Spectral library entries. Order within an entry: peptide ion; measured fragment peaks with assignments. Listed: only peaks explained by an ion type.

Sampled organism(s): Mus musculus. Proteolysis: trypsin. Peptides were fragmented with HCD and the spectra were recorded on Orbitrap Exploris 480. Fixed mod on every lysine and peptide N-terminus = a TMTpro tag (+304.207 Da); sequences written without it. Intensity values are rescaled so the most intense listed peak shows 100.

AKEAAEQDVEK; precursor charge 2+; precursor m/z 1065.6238
	1679.925/12.0 b10
	1550.877/12.7 b9
	1451.811/48.5 b8
	1337.785/16.3 b7 isotope
	1336.781/14.1 b7
	1323.686/20.6 y9 isotope
	1322.687/14.3 y9
	1209.724/38.4 b6 isotope
	1208.722/31.5 b6
	1193.645/15.1 y8
	1122.601/16.3 y7
	1079.682/22.2 b5
	1051.568/16.9 y6
	1009.643/36.6 b4 isotope
	1008.641/31.0 b4
	937.602/47.2 b3
	922.524/18.6 y5
	808.561/40.9 b2
	794.464/21.7 y4
	780.563/10.7 a2
	679.437/56.3 y3
	580.366/29.1 y2
	451.323/100.0 y1
	376.253/16.2 b1
	348.259/11.3 a1
	305.215/34.9 intact tag
Confidence: secure, 99%

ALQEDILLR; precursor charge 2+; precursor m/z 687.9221
	1087.641/10.1 b7
	999.590/13.6 y8
	974.554/20.1 b6
	861.469/58.6 b5
	758.445/6.6 y6
	746.441/9.0 b4
	629.401/18.8 y5
	617.397/18.4 b3
	514.374/82.3 y4
	489.339/20.6 b2
	486.222/8.3 LQED internal
	401.290/8.4 y3
	376.254/24.6 b1
	348.259/8.9 a1
	305.216/38.1 intact tag
	288.205/17.1 y2
	271.178/13.6 y2-NH3
	175.120/100.0 y1
	158.093/12.0 y1-NH3
Confidence: secure, 99%

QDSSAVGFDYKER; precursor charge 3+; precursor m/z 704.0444
	1678.854/32.6 y12 isotope
	1677.850/22.5 y12
	1563.827/21.5 y11 isotope
	1562.822/14.3 y11
	1476.793/22.9 y10 isotope
	1475.797/18.4 y10
	1389.763/26.0 y9 isotope
	1388.760/17.2 y9
	1318.726/37.1 y8 isotope
	1317.722/25.9 y8
	1218.652/92.3 y7
	1211.594/27.1 b9
	1201.629/14.0 y7-NH3
	1014.560/14.9 y5
	997.540/13.8 y5-NH3
	949.497/18.0 b7
	899.533/60.7 y4
	892.475/29.6 b6
	793.406/62.8 b5
	782.416/45.8 y11++ isotope
	781.915/24.3 y11++
	765.413/17.3 a5
	738.394/18.8 y10++
	722.369/52.4 b4
	635.335/19.0 b3
	548.304/68.4 b2
	450.270/67.2 y4++
	433.276/31.3 b1
	305.216/30.7 intact tag
	175.120/100.0 y1
	120.081/33.3 imm F
Confidence: secure, 99%